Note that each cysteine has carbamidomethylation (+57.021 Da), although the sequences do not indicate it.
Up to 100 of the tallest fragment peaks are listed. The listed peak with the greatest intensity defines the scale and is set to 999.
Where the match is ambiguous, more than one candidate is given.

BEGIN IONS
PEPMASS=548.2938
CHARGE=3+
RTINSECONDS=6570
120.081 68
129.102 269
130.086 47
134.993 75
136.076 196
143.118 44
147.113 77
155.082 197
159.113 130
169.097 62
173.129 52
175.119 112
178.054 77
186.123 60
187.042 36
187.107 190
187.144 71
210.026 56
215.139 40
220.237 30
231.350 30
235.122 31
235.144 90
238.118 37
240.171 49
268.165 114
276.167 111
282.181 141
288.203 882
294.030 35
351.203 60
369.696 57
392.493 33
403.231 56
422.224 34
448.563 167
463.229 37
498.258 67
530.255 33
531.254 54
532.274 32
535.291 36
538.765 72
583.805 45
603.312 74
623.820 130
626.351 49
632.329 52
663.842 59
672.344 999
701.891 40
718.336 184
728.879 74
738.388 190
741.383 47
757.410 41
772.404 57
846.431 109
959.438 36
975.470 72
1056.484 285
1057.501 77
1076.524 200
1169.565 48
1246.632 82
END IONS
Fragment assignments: y1 +R at 175.119; y2 +I at 288.203; y3 +D at 403.231; y4 +E at 532.274; y5 +A at 603.312; y6 +D at 718.336; y7 +K at 846.431; y8 +E at 975.470; y9 +T at 1076.524; y9++ at 538.765; y11 +GI at 1246.632; y11++ at 623.820; y12++ +P at 672.344; y12+++ at 448.563; y13++ +L at 728.879; y14++ +S at 772.404; b2 +VS at 187.107; y9-NH3++ at 530.255; b2-H2O at 169.097; b3-H2O at 282.181; a2 at 159.113; int(PG) at 155.082; int(IT-CO) at 187.144; int(IT) at 215.139; int(LPG) at 268.165; int(PGITE) at 498.258; int(PGITEK) at 626.351
Top candidate: VSLPGITEKDAEDIR
Conf.: 99%
PTMs: none; Chemical formula: C70H119N19O26; Theoretical neutral mass: 1641.8574 Da; Error: +1.3 ppm; Share of listed intensity explained: 62%; Cleavages seen: 13 of 14; Source protein: Pyruvate kinase (pyk, Q99TG5); Location: 165-179

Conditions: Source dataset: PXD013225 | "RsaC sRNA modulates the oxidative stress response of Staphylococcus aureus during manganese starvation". The sample material stems from Staphylococcus aureus. The study examines how the atypical small RNA RsaC of Staphylococcus aureus controls the oxidative stress response, manganese import and nutritional immunity. Label-free proteomics compared cytoplasmic proteins of tested strains grown for 6 h in BHI or in manganese-depleted (chelex-treated) BHI with or without added MnCl2. The sample: material: cytoplasmic proteins; method: label-free nanoLC-MS/MS. Digestion was done with trypsin.